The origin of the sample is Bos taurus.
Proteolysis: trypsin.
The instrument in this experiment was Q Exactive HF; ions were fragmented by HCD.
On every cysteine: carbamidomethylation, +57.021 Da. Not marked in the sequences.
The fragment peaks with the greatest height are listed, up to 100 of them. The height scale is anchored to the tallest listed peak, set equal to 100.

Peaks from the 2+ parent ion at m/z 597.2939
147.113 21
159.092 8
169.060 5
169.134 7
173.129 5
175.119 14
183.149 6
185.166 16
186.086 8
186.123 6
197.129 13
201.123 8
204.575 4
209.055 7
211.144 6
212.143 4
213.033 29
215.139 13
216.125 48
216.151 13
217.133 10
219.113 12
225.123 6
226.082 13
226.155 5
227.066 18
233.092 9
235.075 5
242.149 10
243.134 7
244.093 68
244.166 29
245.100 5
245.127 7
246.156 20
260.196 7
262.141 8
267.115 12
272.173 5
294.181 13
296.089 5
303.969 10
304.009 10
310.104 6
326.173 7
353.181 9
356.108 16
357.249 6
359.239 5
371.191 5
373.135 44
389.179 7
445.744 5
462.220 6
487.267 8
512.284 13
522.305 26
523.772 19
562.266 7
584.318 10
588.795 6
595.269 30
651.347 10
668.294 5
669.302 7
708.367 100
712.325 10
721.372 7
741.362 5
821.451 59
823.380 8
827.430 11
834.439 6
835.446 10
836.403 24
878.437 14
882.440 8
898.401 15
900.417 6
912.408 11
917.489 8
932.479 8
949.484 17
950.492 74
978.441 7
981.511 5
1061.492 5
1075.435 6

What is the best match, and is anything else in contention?
DQELGEYLAR
Estimated confidence: 99%

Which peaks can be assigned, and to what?
175.119 y1 | 226.082 b2-18 | 227.066 b2-17 | 244.093 b2 | 246.156 y2 | 326.173 y5^2 | 353.181 int QEL-18 | 356.108 b3-17 | 359.239 y3 | 371.191 int QEL | 373.135 b3 | 522.305 y4 | 651.347 y5 | 708.367 y6 | 821.451 y7 | 932.479 y8-18 | 950.492 y8